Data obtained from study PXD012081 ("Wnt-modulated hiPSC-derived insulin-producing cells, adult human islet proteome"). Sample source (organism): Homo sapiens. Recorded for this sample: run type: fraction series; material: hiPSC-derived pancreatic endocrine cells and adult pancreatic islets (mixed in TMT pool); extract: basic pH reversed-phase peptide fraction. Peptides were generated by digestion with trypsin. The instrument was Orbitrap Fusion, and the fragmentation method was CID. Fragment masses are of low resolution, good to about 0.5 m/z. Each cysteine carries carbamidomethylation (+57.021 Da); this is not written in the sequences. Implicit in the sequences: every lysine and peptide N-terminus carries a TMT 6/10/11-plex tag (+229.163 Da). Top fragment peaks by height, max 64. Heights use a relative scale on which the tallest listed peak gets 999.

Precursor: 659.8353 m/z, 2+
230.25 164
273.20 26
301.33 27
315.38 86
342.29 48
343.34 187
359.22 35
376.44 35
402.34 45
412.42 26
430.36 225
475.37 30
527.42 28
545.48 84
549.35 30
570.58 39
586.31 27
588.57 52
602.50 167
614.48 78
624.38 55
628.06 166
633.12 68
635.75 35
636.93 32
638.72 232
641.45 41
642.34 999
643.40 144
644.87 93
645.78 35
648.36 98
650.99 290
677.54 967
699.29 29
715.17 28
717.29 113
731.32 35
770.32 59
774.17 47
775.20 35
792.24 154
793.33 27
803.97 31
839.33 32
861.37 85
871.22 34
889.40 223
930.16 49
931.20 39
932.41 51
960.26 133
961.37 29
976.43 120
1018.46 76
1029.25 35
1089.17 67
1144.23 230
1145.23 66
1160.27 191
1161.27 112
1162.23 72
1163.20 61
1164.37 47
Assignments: 273.20 is y2-NH3 | 315.38 is a1 | 343.34 is b1 | 402.34 is a2 | 412.42 is b2-H2O | 430.36 is b2 | 527.42 is b3 | 549.35 is y4 | 614.48 is a4 | 624.38 is b4-H2O | 642.34 is b4 | 643.40 is b4 13C | 650.99 is precursor-H2O^2 | 677.54 is y6 | 699.29 is b5 | 770.32 is b6 | 792.24 is y7 | 793.33 is y7 13C | 889.40 is y8 | 976.43 is y9
Matches:
1. LSPN[+0.9840]GACVDR 99%
Theoretical neutral mass: 1317.6550 Da | Intensity explained: 54% | Backbone bonds with an ion: 6 of 9 | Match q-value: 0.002 | Protein: Fibrillin-2 (FBN2, P35556) | Taxon: Homo sapiens | Neutral mass: 1317.656 Da